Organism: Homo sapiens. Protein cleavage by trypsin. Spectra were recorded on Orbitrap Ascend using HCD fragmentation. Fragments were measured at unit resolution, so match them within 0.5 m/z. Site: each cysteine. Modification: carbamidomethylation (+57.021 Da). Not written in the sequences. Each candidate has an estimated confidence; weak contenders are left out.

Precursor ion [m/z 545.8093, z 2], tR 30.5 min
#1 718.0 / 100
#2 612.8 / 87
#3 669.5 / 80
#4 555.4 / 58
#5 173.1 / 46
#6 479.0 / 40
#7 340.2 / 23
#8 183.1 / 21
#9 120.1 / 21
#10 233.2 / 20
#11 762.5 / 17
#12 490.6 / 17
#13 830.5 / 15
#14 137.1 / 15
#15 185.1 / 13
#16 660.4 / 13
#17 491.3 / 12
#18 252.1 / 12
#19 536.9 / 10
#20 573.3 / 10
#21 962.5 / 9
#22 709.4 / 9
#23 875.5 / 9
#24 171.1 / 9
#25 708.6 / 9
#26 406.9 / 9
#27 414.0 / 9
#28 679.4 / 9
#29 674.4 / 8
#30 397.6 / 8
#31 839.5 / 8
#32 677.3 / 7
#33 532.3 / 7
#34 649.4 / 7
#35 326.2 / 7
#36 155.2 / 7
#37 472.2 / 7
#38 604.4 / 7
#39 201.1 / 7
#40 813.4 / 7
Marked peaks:
137.1: y1-H2O
155.2: y1
233.2: a2
252.1: y2
406.9: y7-H2O²⁺
472.2: y8²⁺
536.9: parent-H2O²⁺
573.3: y5
813.4: y7-NH3
830.5: y7
839.5: b7
Match: FLQEHLAPK(+8)
Confidence: 0.70
Next best: nothing close